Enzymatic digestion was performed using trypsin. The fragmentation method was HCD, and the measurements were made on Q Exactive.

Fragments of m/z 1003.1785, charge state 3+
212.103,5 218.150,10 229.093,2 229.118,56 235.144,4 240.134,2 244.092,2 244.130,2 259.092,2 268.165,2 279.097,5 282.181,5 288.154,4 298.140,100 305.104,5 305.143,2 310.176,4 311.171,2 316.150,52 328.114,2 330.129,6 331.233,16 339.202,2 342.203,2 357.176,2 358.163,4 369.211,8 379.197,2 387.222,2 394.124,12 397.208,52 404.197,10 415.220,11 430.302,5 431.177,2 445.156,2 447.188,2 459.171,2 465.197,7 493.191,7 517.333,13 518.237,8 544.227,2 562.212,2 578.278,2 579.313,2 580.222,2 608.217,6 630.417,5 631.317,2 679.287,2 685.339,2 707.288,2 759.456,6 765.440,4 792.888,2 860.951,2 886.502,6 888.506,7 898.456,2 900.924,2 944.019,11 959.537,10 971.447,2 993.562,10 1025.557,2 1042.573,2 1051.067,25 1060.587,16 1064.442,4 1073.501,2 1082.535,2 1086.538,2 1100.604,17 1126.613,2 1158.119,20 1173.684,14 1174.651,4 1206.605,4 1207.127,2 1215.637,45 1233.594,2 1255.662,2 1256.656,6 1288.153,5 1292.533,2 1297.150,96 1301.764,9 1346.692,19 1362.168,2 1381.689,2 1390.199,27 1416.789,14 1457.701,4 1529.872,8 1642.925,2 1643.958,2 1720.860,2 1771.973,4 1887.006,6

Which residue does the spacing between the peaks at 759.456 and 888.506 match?
The two peaks differ by 129.050; this matches glutamate (E), residue mass 129.043.

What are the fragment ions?
218.150 [y2 +AK]; 331.233 [y3 +L]; 430.302 [y4 +V]; 517.333 [y5 +S]; 630.417 [y6 +I]; 759.456 [y7 +E]; 888.506 [y8 +E]; 959.537 [y9 +A]; 1060.587 [y10 +T]; 1173.684 [y11 +L]; 1301.764 [y12 +K]; 1416.789 [y13 +D]; 1529.872 [y14 +L]; 765.440 [y14²⁺]; 1771.973 [y16 +EL]; 886.502 [y16²⁺]; 1887.006 [y17 +D]; 944.019 [y17²⁺]; 993.562 [y18²⁺ +V]; 1051.067 [y19²⁺ +D]; 1100.604 [y20²⁺ +V]; 1158.119 [y21²⁺ +D]; 1215.637 [y22²⁺ +D]; 1297.150 [y23²⁺ +Y]; 1346.692 [y24²⁺ +V]; 1390.199 [y25²⁺ +S]; 229.118 [b2 +DL]; 316.150 [b3 +S]; 415.220 [b4 +V]; 578.278 [b5 +Y]; 1042.573 [y10-H2O]; 1206.605 [y22-H2O²⁺]; 1207.127 [y22-NH3²⁺]; 1288.153 [y23-H2O²⁺]; 1381.689 [y25-NH3²⁺]; 298.140 [b3-H2O]; 397.208 [b4-H2O]; 288.154 [a3]; 387.222 [a4]; 244.130 [int DK]; 259.092 [int EE]; 279.097 [int YD]; 330.129 [int DDV]; 342.203 [int LLD]; 358.163 [int DEL]; 394.124 [int YDD]; 431.177 [int TAEE]; 445.156 [int DDVD]; 459.171 [int DVDE]; 465.197 [int SVYD]; 493.191 [int VYDD]

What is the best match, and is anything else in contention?
DLSVYDDVDVDELLDKLTAEEISVLAK (prob. 99%)

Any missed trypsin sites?
The number of missed sites is 1: after K16.

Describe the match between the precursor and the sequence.
Compared with the calculated m/z (1003.1797), the error amounts to -1.2 ppm.

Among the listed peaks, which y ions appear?
y2, y3, y4, y5, y6, y7, y8, y9, y10, y11, y12, y13, y14, y16, y17, y18, y19, y20, y21, y22, y23, y24 and y25.